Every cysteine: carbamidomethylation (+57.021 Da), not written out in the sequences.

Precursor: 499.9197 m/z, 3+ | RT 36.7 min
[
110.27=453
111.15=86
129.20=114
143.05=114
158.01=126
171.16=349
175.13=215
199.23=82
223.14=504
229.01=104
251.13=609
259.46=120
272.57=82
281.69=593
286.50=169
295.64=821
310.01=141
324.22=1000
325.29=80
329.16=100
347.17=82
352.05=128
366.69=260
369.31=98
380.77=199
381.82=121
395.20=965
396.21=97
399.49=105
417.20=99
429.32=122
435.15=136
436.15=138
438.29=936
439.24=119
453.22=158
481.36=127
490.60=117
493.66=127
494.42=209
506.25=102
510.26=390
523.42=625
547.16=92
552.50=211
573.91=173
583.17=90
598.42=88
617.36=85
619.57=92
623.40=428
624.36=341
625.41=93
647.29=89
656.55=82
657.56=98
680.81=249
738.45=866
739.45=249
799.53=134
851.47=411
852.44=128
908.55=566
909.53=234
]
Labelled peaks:
  175.13 y1
  223.14 a2
  251.13 b2
  295.64 b5(2+)
  324.22 a3 or b6(2+)
  380.77 b7(2+)
  395.20 y3
  396.21 y3 iso1
  429.32 b8-H2O(2+)
  438.29 b8(2+)
  453.22 b4
  510.26 y4
  523.42 y9(2+)
  552.50 b10(2+)
  573.91 y10(2+)
  623.40 y5
  647.29 b6
  680.81 y12(2+)
  738.45 y6
  739.45 y6 iso1
  851.47 y7
  852.44 y7 iso1
  908.55 y8
  909.53 y8 iso1
Potential peptides: {"HLTTHGLDIDGYR": "99%"}
Modified residues: none; Chemical formula: C65H100N20O21; Mass error: +0.1 ppm; Cleavages seen: 11 of 12

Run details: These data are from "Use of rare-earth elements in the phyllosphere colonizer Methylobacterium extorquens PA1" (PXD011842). Sample source (organism): Methylorubrum extorquens PA1. Recorded for this sample: strain: PA1; material: bacterial cells; setting: in planta (Arabidopsis thaliana phyllosphere). Cleavage enzyme: trypsin. Acquired on Orbitrap Fusion with HCD. Fragment m/z values are accurate only to about 0.5.